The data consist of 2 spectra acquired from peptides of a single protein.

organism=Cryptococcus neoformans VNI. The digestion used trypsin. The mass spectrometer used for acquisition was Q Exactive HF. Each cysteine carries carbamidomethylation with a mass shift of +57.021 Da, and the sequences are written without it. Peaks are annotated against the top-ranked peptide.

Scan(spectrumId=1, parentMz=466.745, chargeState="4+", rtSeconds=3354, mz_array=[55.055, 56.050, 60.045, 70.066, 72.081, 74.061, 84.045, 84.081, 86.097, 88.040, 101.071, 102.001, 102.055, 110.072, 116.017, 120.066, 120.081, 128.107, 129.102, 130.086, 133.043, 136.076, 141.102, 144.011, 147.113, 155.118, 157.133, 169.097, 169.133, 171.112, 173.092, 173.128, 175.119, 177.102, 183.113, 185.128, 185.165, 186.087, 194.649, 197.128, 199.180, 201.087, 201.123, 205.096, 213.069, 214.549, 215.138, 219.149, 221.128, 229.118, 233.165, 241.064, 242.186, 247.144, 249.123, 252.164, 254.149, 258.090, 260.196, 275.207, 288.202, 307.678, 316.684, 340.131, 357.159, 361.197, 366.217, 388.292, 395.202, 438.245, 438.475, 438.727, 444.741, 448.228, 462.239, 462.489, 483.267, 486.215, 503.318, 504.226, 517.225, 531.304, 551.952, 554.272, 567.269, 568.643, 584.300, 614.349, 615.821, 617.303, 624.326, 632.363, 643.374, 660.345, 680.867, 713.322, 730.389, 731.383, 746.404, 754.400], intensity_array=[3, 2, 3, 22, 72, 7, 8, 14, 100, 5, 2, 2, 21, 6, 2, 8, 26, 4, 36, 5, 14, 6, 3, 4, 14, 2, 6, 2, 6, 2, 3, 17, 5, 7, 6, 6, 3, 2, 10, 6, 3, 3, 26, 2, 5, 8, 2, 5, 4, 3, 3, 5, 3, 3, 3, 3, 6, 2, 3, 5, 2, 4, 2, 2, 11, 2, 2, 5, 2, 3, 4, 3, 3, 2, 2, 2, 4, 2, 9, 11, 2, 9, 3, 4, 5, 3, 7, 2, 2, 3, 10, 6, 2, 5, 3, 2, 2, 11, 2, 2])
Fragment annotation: {"60.045": "S immonium", "70.066": "P immonium", "72.081": "V immonium", "74.061": "y1++", "84.045": "E-H2O immonium", "84.081": "K-NH3 immonium", "86.097": "L/I immonium", "88.040": "D immonium", "102.055": "E immonium", "120.081": "F immonium", "129.102": "y1-H2O", "130.086": "y1-NH3", "133.043": "a1", "147.113": "y1", "169.133": "internal PV-CO", "171.112": "internal LG", "194.649": "y3++", "197.128": "internal PV", "201.123": "internal VE-CO", "219.149": "internal VF-CO", "229.118": "internal VE", "242.186": "internal LK", "247.144": "internal VF", "252.164": "y4++", "258.090": "b2", "275.207": "y2", "307.678": "y5-H2O++", "316.684": "y5++", "357.159": "b3", "366.217": "y6++", "388.292": "y3", "462.239": "precursor-H2O++++", "462.489": "precursor-NH3++++", "486.215": "b4-H2O", "503.318": "y4", "504.226": "b4", "567.269": "b10++", "568.643": "y15+++", "614.349": "y5-H2O", "624.326": "y11++", "632.363": "y5", "680.867": "y12++", "754.400": "y13++"}
Sequences that fit: {"CPVFLGSKEDVEDLKK": "very high"}

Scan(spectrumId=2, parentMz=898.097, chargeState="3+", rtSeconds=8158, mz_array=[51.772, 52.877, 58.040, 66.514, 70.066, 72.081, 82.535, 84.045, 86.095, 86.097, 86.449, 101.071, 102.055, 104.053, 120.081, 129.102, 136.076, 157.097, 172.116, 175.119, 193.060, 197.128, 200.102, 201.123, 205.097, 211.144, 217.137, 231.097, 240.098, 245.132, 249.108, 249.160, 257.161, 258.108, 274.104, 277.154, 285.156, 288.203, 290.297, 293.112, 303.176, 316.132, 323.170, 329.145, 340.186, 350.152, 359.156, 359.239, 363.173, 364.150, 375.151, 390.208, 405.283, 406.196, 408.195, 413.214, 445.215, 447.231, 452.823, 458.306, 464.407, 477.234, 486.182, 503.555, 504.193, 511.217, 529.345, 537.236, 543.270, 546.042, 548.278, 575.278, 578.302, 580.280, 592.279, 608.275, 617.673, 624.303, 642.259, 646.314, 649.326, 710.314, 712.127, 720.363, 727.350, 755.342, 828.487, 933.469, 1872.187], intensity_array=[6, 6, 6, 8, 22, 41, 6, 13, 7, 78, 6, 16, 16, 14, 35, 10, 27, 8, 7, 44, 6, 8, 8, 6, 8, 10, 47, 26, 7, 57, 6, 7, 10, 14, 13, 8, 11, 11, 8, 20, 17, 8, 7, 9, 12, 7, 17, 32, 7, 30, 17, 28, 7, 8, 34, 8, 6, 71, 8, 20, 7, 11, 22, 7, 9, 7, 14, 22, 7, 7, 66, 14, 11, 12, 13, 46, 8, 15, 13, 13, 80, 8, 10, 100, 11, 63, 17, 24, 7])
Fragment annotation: {"70.066": "P immonium", "72.081": "V immonium", "84.045": "E-H2O immonium", "86.097": "L/I immonium", "101.071": "Q immonium", "102.055": "E immonium", "104.053": "M immonium", "120.081": "F immonium", "129.102": "internal GV-CO", "136.076": "Y immonium", "157.097": "internal GV", "175.119": "y1", "200.102": "internal QA", "217.137": "a2", "231.097": "internal TE", "240.098": "internal EQ-H2O", "245.132": "b2", "249.160": "internal LY-CO", "258.108": "internal EQ", "277.154": "internal LY", "285.156": "internal AGGV", "293.112": "internal YE", "303.176": "y2", "316.132": "internal PMS", "329.145": "internal EQA", "359.156": "internal TEQ", "364.150": "internal YEA", "390.208": "y3", "406.196": "internal LYE", "408.195": "b3", "447.231": "y4", "477.234": "internal LYEA", "511.217": "internal YEAF", "537.236": "b4", "548.278": "y5", "580.280": "a5", "608.275": "b5", "649.326": "y6", "720.363": "y7", "727.350": "a6", "755.342": "b6", "933.469": "y10"}
Sequences that fit: {"MLYEAFPMSFLTEQAGGVATTGSQR": "very high"}

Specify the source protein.
Fructose-1,6-bisphosphatase (CNAG_00057, J9VKH0).

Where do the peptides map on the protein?
MLYEAFPMSFLTEQAGGVATTGSQR (286-310), CPVFLGSKEDVEDLKK (323-338).

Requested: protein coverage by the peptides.
41 of 350 residues; coverage 12%.